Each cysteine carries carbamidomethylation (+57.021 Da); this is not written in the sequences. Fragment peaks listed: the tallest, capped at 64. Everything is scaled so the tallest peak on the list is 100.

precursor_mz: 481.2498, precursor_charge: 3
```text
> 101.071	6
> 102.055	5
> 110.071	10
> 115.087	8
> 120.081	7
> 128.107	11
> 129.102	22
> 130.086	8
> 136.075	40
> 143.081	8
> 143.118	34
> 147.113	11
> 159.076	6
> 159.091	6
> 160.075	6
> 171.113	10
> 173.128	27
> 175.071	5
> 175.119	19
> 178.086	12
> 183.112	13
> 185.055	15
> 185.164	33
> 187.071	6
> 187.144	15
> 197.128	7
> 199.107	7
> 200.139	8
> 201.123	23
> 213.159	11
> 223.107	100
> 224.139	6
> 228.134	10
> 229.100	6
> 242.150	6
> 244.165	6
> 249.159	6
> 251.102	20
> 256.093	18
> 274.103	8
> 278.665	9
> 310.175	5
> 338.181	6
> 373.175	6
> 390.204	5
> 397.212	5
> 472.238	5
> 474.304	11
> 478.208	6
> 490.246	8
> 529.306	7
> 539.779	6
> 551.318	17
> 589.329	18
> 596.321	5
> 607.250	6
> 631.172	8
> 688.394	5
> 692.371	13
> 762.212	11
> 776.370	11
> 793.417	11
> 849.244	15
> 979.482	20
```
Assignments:
m/z 147.113: y_1 +K
m/z 244.165: y_2 +P
m/z 529.306: y_4 +ER
m/z 692.371: y_5 +Y
m/z 793.417: y_6 +T
m/z 397.212: y_6^2
m/z 979.482: y_8 +GE
m/z 490.246: y_8^2
m/z 539.779: y_9^2 +V
m/z 596.321: y_10^2 +L
m/z 251.102: b_2 +SY
m/z 129.102: y_1-H2O
m/z 130.086: y_1-NH3
m/z 223.107: a_2
m/z 102.055: immonium E
m/z 136.075: immonium Y
ID: SYLVGETYERPK
Probability correct: 0.99
Other possibilities: n/a
Chemical formula: C65H100N16O21 | Theoretical neutral mass: 1440.7249 Da | Mass error: +1.9 ppm | Explained intensity: 36% | Bond coverage: 8 of 11 | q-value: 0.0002 | Source protein: Fibronectin (fn1a, A0ABM3DPW9) | Protein positions: 103-114 | Species: Salmo salar | Neutral mass: 1440.728 Da | Order taken from the database: S1-Y2, G5-E6, E9-R10

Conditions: In terms of species, the sample is from Salmo salar. Experimental condition: material: blood serum. enzyme=trypsin. Spectra from Q Exactive, fragmentation method HCD.